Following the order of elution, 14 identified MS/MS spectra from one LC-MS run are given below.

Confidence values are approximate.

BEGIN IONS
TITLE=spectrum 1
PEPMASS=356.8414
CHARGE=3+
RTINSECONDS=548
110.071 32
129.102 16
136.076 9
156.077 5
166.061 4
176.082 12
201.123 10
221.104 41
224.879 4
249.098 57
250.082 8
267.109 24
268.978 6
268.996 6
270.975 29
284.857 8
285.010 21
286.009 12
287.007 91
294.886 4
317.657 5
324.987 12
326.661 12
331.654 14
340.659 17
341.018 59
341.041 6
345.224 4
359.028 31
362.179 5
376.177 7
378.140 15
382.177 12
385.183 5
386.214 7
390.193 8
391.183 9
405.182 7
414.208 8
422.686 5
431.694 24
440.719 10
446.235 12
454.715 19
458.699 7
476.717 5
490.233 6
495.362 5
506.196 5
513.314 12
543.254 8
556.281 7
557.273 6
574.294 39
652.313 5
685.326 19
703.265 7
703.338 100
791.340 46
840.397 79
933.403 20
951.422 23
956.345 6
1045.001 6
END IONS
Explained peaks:
m/z 110.071: Imm-H
m/z 201.123: a2
m/z 390.193: b6^2
m/z 414.208: int. EQR
m/z 446.235: y4
m/z 454.715: b7^2
m/z 490.233: b8^2
m/z 543.254: int. EQRE
m/z 556.281: y5-H2O
m/z 557.273: y5-NH3
m/z 574.294: y5
m/z 685.326: y6-H2O
m/z 703.338: y6
m/z 840.397: y7
m/z 951.422: y8-H2O
Best hit: VEHEQREAA 99%

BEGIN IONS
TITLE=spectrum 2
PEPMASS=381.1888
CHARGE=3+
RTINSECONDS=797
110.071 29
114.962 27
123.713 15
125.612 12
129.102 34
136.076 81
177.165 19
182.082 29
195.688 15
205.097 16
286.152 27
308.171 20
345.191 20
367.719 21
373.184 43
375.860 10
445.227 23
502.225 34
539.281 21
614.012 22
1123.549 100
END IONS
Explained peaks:
m/z 136.076: Imm-Y
m/z 182.082: y1
m/z 286.152: b2
m/z 345.191: a3
m/z 373.184: b3
m/z 445.227: b8^2
m/z 502.225: b4
m/z 539.281: y5
Best hit: RESETTKGAY 99%

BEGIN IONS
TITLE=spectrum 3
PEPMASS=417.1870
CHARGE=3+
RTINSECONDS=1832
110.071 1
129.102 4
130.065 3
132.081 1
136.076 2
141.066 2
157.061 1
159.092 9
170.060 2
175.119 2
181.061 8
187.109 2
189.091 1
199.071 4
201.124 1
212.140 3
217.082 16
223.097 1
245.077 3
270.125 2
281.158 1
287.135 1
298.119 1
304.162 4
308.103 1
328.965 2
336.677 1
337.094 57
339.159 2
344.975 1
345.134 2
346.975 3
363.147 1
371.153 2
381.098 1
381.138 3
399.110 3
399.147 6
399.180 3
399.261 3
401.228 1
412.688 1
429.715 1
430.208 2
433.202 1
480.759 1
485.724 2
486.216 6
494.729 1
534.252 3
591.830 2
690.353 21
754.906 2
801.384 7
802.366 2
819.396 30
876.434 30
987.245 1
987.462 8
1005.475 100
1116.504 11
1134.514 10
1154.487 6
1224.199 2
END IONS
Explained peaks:
m/z 159.092: Imm-W
m/z 217.082: a2
m/z 245.077: b2
m/z 287.135: y2-NH3
m/z 304.162: y2
m/z 336.677: y5-H2O^2
m/z 433.202: y3
m/z 494.729: y7-NH3^2
m/z 534.252: y4
m/z 690.353: y5
m/z 801.384: y6-H2O
m/z 802.366: y6-NH3
m/z 819.396: y6
m/z 987.462: y7-H2O
m/z 1005.475: y7
m/z 1116.504: y8-H2O
m/z 1134.514: y8
Best hit: DEWERTERE 99%

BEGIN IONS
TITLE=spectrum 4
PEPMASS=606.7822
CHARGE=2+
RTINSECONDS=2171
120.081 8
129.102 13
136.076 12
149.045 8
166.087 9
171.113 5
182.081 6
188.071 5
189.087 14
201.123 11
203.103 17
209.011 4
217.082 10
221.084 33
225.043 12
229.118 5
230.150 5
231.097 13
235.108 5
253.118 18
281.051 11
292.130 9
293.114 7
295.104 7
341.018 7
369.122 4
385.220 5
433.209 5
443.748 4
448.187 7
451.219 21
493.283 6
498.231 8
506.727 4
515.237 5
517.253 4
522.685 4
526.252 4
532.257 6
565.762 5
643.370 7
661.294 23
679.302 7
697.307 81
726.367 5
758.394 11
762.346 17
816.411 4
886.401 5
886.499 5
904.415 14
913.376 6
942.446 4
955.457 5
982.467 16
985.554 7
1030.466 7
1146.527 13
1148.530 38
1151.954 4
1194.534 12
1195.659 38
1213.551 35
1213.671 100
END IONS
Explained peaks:
m/z 120.081: Imm-F
m/z 166.087: y1
m/z 203.103: a2
m/z 231.097: b2
m/z 235.108: y2-H2O
m/z 253.118: y2
m/z 433.209: y4-H2O
m/z 451.219: y4
m/z 515.237: b10-H2O^2
m/z 762.346: b7
m/z 982.467: y9
Best hit: TEM[Oxidation]KQGAPTSF 90%

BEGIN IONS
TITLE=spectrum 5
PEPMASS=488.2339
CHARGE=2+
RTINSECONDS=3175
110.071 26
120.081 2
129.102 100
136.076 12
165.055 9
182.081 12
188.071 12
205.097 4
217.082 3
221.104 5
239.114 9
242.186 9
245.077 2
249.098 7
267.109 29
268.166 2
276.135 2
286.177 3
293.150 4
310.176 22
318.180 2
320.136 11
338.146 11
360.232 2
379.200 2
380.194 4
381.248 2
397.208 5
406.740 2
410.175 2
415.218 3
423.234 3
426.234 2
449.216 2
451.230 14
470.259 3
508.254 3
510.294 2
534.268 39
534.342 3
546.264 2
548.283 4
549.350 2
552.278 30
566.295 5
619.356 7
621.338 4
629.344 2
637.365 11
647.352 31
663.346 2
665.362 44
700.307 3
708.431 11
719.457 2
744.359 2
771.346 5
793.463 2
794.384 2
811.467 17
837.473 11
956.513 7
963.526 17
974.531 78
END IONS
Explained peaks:
m/z 110.071: Imm-H
m/z 136.076: Imm-Y
m/z 182.081: y1
m/z 380.194: b3
m/z 410.175: y3
m/z 449.216: b4-H2O
m/z 548.283: b5-H2O
m/z 566.295: b5
m/z 663.346: b6
m/z 794.384: b7
Best hit: LEHSVPMY 90%
Probable second peptide in the scan: HEALTLKY, 2+, precursor 487.77. Ions: b2 267.109, y2 310.176, b3 338.146, b4 451.230, b5 552.278, b6 665.362, y6 708.431, b7 793.463, y7 837.473

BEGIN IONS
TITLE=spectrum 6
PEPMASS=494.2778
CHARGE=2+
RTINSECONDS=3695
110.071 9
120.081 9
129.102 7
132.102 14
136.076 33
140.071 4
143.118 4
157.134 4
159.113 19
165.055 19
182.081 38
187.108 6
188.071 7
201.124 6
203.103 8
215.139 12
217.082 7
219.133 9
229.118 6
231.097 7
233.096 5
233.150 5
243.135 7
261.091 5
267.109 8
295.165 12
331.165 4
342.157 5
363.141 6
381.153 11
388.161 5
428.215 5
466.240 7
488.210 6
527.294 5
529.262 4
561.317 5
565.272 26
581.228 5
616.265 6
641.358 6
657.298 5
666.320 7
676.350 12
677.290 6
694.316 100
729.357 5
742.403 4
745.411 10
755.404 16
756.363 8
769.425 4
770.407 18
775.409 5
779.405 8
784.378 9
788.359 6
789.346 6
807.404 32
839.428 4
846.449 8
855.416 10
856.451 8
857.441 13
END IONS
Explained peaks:
m/z 132.102: y1
m/z 215.139: a2
m/z 233.150: y2
m/z 243.135: b2
m/z 527.294: b4
m/z 755.404: b6
m/z 839.428: b7-NH3
m/z 856.451: b7
m/z 857.441: y7-NH3
Best hit: LERQVETI 90%

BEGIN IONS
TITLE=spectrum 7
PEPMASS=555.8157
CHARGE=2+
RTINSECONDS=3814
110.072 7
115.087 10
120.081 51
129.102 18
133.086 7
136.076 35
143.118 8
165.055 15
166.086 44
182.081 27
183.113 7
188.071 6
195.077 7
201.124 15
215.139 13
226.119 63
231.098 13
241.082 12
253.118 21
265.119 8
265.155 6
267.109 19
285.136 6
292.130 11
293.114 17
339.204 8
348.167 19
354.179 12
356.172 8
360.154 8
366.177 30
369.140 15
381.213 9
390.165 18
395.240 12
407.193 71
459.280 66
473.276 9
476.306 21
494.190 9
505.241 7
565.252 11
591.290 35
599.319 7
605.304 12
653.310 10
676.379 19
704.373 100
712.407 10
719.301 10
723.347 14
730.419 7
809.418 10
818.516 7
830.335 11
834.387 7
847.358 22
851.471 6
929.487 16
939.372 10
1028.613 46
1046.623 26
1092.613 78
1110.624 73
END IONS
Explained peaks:
m/z 120.081: Imm-F
m/z 166.086: y1
m/z 201.124: a2
m/z 253.118: y2
m/z 381.213: y3
m/z 473.276: b8^2
m/z 599.319: b5-H2O
m/z 712.407: b6-H2O
m/z 730.419: b6
m/z 818.516: y7-CH4SO
m/z 1110.624: p
Best hit: EVM[Oxidation]KLLKSF 90%

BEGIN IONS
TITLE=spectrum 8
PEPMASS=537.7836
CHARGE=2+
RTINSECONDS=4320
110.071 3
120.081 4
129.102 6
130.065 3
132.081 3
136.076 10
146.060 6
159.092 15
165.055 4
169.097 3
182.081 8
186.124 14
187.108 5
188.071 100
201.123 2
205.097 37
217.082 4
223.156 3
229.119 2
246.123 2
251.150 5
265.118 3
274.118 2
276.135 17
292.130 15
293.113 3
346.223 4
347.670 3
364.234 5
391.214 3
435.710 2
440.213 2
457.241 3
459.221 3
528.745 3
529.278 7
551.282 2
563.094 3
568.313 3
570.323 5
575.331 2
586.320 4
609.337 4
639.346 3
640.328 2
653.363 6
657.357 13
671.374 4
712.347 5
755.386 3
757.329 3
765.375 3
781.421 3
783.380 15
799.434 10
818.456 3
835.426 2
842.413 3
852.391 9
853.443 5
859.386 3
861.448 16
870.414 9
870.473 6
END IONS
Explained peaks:
m/z 159.092: Imm-W
m/z 186.124: a2
m/z 205.097: y1
m/z 276.135: y2
m/z 391.214: b7-H2O^2
m/z 440.213: b4-NH3
m/z 457.241: b4
m/z 570.323: b5
m/z 653.363: b6-H2O
m/z 671.374: b6
m/z 781.421: b7-H2O
m/z 799.434: b7
m/z 853.443: b8-NH3
m/z 861.448: y7
m/z 870.473: b8
Best hit: NVKDLTQAW 99%
Probable second peptide in the scan: HIISGTCASW, 2+, precursor 537.76. Ions: b2 251.150, y2 292.130, b3 364.234, b6 609.337, b7 712.347, b8 783.380, b9 870.414

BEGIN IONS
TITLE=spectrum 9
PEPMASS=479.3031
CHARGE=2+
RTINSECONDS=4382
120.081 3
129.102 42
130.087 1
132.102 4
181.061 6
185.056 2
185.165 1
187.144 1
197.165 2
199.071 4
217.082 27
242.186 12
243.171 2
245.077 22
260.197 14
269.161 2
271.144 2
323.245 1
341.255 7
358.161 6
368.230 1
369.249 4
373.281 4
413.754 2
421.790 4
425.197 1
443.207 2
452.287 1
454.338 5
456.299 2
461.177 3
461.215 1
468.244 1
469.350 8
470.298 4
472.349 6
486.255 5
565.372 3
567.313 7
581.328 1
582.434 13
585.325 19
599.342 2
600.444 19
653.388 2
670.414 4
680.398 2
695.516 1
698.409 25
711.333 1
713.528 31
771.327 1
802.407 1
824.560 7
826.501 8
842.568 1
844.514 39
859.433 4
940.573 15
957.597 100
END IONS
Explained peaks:
m/z 132.102: y1
m/z 217.082: a2
m/z 242.186: y2-H2O
m/z 243.171: y2-NH3
m/z 245.077: b2
m/z 260.197: y2
m/z 341.255: int. LKV
m/z 358.161: b3
m/z 373.281: y3
m/z 413.754: b7^2
m/z 421.790: y7^2
m/z 454.338: y4-H2O
m/z 468.244: b4-H2O
m/z 469.350: int. KVLK
m/z 470.298: p-H2O^2
m/z 472.349: y4
m/z 486.255: b4
m/z 567.313: b5-H2O
m/z 585.325: b5
m/z 600.444: y5
m/z 670.414: a6
m/z 680.398: b6-H2O
m/z 698.409: b6
m/z 713.528: y6
m/z 824.560: y7-H2O
m/z 826.501: b7
m/z 842.568: y7
m/z 957.597: p
Best hit: DELKVLKI 99%

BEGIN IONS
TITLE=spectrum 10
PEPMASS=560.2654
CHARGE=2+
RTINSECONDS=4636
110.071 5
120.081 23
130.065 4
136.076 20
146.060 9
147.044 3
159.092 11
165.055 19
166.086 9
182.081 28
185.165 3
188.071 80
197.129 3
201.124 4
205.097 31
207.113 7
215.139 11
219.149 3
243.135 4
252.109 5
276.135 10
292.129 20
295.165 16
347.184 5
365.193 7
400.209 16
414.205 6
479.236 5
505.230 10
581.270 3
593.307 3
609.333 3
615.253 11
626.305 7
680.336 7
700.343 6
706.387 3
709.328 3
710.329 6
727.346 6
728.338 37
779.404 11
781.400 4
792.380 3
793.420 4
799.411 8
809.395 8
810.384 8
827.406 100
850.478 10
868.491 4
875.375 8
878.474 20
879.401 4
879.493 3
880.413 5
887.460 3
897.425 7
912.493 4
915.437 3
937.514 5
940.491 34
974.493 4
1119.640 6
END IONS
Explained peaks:
m/z 110.071: Imm-H
m/z 120.081: Imm-F
m/z 159.092: Imm-W
m/z 205.097: y1
m/z 292.129: y2
m/z 347.184: b3-H2O
m/z 365.193: b3
m/z 479.236: b4
m/z 626.305: b5
m/z 710.329: b6-NH3
m/z 727.346: b6
m/z 810.384: b7-H2O
m/z 875.375: y7-NH3
m/z 897.425: b8-H2O
m/z 915.437: b8
Best hit: NIHNFTTSW 99%

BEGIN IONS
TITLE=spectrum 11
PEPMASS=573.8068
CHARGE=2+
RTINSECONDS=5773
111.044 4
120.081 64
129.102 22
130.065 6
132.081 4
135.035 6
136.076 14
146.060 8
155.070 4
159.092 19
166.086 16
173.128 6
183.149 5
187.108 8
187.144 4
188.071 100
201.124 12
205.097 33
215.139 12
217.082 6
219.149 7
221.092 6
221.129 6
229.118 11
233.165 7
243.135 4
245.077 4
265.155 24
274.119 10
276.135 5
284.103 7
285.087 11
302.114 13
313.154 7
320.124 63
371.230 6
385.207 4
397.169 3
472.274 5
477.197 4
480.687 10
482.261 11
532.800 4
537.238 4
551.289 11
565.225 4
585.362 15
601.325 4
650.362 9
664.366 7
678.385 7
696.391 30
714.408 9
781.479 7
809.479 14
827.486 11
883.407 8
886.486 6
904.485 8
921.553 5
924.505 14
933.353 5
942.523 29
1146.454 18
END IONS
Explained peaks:
m/z 159.092: Imm-W
m/z 205.097: y1
m/z 215.139: a2
m/z 243.135: b2
m/z 302.114: y2-H2O
m/z 320.124: y2
m/z 371.230: b3
m/z 482.261: b4-H2O
m/z 601.325: b5
m/z 696.391: b6-H2O
m/z 714.408: b6
m/z 809.479: b7-H2O
m/z 827.486: b7
m/z 886.486: y7-H2O
m/z 904.485: y7
m/z 924.505: b8-H2O
m/z 942.523: b8
Best hit: EIKETLIDW 99%

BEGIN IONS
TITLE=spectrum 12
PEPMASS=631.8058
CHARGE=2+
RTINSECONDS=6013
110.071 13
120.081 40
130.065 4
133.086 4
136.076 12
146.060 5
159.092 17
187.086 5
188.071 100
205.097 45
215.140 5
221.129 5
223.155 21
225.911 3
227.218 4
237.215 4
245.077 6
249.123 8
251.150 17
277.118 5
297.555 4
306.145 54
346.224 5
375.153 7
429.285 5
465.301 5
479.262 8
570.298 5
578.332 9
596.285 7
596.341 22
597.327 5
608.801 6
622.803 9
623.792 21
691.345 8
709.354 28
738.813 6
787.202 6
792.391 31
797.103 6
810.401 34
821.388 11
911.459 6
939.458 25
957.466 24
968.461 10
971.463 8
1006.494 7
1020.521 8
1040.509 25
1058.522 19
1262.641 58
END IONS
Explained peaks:
m/z 110.071: Imm-H
m/z 120.081: Imm-F
m/z 159.092: Imm-W
m/z 187.086: y1-H2O
m/z 205.097: y1
m/z 221.129: int. TF-CO
m/z 223.155: a2
m/z 249.123: int. TF
m/z 251.150: b2
m/z 306.145: y2
m/z 346.224: b3-H2O
m/z 479.262: b4
m/z 622.803: p-H2O^2
m/z 691.345: b6-H2O
m/z 709.354: b6
m/z 792.391: b7-H2O
m/z 810.401: b7
m/z 939.458: b8-H2O
m/z 957.466: b8
m/z 1040.509: b9-H2O
m/z 1058.522: b9
Best hit: HILDTETFTW 99%

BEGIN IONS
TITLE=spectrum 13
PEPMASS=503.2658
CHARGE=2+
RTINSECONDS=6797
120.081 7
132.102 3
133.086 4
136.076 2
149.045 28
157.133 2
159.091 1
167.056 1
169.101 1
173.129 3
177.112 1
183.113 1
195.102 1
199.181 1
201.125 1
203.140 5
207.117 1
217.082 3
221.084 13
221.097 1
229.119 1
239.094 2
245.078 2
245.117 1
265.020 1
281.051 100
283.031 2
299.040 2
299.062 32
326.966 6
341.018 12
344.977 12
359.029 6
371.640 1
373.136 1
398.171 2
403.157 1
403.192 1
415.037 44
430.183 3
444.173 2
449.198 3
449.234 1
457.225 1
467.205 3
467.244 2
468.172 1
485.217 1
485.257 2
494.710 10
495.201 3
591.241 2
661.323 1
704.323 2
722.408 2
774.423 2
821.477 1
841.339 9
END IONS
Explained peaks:
m/z 120.081: Imm-F
m/z 132.102: y1
m/z 203.140: y2
m/z 217.082: a2
m/z 245.078: b2
m/z 373.136: b3
m/z 444.173: b4
m/z 591.241: b5
m/z 704.323: b6
Best hit: DEQAFLVAL 90%

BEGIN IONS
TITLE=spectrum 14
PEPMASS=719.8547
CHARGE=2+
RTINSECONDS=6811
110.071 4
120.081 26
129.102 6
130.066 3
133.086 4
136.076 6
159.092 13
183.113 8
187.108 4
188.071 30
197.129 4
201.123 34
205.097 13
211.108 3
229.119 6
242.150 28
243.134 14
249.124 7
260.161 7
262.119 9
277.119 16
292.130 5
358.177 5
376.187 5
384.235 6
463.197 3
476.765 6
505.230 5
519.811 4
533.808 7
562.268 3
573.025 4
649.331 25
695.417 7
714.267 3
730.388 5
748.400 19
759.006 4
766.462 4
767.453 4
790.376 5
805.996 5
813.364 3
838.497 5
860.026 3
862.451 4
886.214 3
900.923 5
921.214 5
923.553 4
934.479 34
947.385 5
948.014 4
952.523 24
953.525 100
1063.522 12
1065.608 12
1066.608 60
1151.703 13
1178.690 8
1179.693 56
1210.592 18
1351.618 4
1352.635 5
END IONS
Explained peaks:
m/z 120.081: Imm-F
m/z 159.092: Imm-W
m/z 201.123: a2
m/z 205.097: y1
m/z 211.108: b2-H2O
m/z 229.119: b2
m/z 262.119: y2
m/z 358.177: b3-H2O
m/z 376.187: b3
m/z 463.197: int. FEW
m/z 505.230: b4
m/z 562.268: int. VFEW
m/z 649.331: y6
m/z 730.388: y7-H2O
m/z 748.400: y7
m/z 790.376: b6
m/z 934.479: y8
m/z 1063.522: y9
m/z 1210.592: y10
Best hit: EVFEWVKTASGW 99%

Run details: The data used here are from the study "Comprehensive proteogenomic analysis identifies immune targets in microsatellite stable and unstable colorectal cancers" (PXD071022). The sample derives from Homo sapiens. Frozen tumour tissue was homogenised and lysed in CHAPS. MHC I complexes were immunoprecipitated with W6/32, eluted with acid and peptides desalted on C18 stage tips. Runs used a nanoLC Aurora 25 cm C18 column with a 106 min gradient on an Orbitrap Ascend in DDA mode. Conditions of this sample: material: primary tumor tissue (large intestine); clinical group: colorectal adenocarcinoma; extract: HLA class I peptides (W6/32 immunoprecipitation). Protease: none. Measurements were performed with Orbitrap Ascend as the instrument.